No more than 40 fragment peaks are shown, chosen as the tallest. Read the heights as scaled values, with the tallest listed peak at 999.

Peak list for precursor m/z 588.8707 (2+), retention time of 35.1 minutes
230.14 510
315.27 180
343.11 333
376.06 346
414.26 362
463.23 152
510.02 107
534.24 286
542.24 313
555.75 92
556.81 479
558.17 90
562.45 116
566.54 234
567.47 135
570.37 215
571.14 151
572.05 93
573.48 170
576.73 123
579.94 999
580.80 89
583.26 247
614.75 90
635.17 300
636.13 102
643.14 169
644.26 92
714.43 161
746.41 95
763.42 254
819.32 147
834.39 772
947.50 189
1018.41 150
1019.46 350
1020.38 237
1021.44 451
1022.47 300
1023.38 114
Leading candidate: (+229.16)-LAQTASK(+229.16) (very strong)
Modified residues: a TMT 6/10/11-plex tag on the N-terminus and a TMT 6/10/11-plex tag on K7
Calculated monoisotopic mass: 1175.7280 Da
Precursor error: -1.0 ppm
Matched intensity: 50%
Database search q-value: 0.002
Precursor neutral mass: 1175.727 Da
Stretches of unproven order: none
Marked peaks:
230.14 510 ?
315.27 180 a1
343.11 333 b1
376.06 346 y1
414.26 362 b2
463.23 152 y2
510.02 107 ?
534.24 286 y3
542.24 313 b3
555.75 92 ?
556.81 479 ?
558.17 90 ?
562.45 116 ?
566.54 234 ?
567.47 135 ?
570.37 215 ?
571.14 151 ?
572.05 93 ?
573.48 170 ?
576.73 123 ?
579.94 999 parent-H2O++
580.80 89 ?
583.26 247 ?
614.75 90 ?
635.17 300 y4
636.13 102 y4 isotope
643.14 169 b4
644.26 92 b4 isotope
714.43 161 b5
746.41 95 y5-NH3
763.42 254 y5
819.32 147 ?
834.39 772 y6
947.50 189 ?
1018.41 150 ?
1019.46 350 ?
1020.38 237 ?
1021.44 451 ?
1022.47 300 ?
1023.38 114 ?

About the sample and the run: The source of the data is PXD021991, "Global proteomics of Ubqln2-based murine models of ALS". Species listed for the study: Homo sapiens and Mus musculus. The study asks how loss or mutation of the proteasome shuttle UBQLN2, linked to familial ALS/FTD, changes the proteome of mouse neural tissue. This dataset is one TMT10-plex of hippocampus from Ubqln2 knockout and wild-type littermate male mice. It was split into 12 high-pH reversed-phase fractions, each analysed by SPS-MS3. The sample: material: hippocampus; tmt channels: Ubqln2 knockout and wild type littermates mixed; method: TMT10-plex SPS-MS3, Orbitrap Fusion; fraction: 12. The peptides come from proteins digested with trypsin. How were the ions fragmented? By CID. Fragment m/z values are accurate only to about 0.5.